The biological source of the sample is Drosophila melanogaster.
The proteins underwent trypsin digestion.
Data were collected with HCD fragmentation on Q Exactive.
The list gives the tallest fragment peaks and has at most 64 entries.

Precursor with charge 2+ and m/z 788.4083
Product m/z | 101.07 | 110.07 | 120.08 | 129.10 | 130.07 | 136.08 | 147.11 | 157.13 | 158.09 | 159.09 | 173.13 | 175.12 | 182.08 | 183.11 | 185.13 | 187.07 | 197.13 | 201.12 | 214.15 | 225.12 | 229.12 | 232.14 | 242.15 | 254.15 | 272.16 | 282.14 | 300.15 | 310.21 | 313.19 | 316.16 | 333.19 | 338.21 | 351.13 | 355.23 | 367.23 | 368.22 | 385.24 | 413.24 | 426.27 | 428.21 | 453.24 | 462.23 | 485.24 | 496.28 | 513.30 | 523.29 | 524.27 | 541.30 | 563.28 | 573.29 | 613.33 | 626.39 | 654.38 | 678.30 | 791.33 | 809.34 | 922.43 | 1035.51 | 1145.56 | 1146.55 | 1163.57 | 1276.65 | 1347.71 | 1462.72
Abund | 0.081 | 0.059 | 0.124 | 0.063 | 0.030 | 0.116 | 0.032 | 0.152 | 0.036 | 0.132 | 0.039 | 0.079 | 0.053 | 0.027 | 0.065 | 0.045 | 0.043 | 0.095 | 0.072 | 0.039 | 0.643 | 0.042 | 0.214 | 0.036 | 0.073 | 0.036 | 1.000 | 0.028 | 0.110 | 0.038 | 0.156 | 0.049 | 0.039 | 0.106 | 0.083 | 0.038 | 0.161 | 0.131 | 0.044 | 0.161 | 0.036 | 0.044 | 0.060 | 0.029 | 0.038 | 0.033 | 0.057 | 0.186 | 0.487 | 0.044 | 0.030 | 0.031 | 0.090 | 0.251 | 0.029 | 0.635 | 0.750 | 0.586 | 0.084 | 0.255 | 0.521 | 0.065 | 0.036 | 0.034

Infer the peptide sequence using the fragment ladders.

With a charge of 2+, the precursor at m/z 788.4083 amounts to 1574.802 Da as a neutral molecule.

Take water plus a proton (19.018) as the start and read the y series from the C-terminus:
y1 175.12: +156.10 = R
y2 232.14: +57.02 = G
y3 333.19: +101.05 = T
y4 462.23: +129.04 = E
y5 563.28: +101.05 = T
y6 678.30: +115.02 = D
y7 809.34: +131.04 = M
y8 922.43: +113.09 = L/I
y9 1035.51: +113.08 = L/I
y10 1163.57: +128.06 = Q
y11 1276.65: +113.08 = L/I
y ion 1462.72: +186.07 = a gap that fits W, or A + D, or E + G (order open)
Between the last y ion and the whole peptide (MH+): 113.09 = L/I

b ions: N-terminus first, starting mass one proton (1.007):
b2 229.12: +228.11 = a gap that fits D + L/I, or E + V, or M + P (order open)
b3 300.15: +71.03 = A
b4 413.24: +113.09 = L/I
b5 541.30: +128.06 = Q
b6 654.38: +113.08 = L/I

Between the cleavages of b 229.12 and y 1462.72, by the precursor mass: 115.02 = D

The matching sequence is IDAIQLIMDTETGR, which has a calculated mass of 1574.797 Da. These steps cannot tell L from I.

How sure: 0.99
Peak labels:
* 175.12 = y1
* 232.14 = y2
* 333.19 = y3
* 462.23 = y4
* 563.28 = y5
* 678.30 = y6
* 809.34 = y7
* 922.43 = y8
* 1035.51 = y9
* 1163.57 = y10
* 1276.65 = y11
* 1462.72 = y13
* 229.12 = b2
* 300.15 = b3
* 413.24 = b4
* 541.30 = b5
* 654.38 = b6
* 158.09 = y1-NH3
* 316.16 = y3-NH3
* 791.33 = y7-H2O
* 1145.56 = y10-H2O
* 1146.55 = y10-NH3
* 573.29 = y10-H2O²⁺
* 282.14 = b3-H2O
* 523.29 = b5-H2O
* 524.27 = b5-NH3
* 201.12 = a2
* 272.16 = a3
* 385.24 = a4
* 513.30 = a5
* 626.39 = a6
* 157.13 = int(AI-CO)
* 185.13 = int(AI)
* 187.07 = int(DA)
* 214.15 = int(IQ-CO)
* 242.15 = int(IQ)
* 313.19 = int(AIQ)
* 355.23 = int(IQL)
* 426.27 = int(AIQL)
* 428.21 = int(DAIQ)
* 101.07 = imm. Q